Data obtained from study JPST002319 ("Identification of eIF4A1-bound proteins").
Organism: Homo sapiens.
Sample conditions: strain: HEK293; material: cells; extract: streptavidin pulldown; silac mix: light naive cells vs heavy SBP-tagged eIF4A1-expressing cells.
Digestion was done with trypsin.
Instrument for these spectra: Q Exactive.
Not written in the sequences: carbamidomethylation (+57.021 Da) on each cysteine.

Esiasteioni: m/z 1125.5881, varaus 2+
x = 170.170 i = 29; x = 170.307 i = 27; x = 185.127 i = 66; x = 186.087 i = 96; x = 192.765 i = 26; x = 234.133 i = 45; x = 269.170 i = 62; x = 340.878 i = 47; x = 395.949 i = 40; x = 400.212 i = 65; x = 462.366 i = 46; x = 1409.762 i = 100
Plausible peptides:
- GQLNADEISLR[+10.0083]PAQSFLMNK[+8.0142] (possible)
Measured neutral mass: 2249.162 Da
Fragment matches: 1409.762 is y12 | 186.087 is b2 | 400.212 is y3 | 269.170 is y2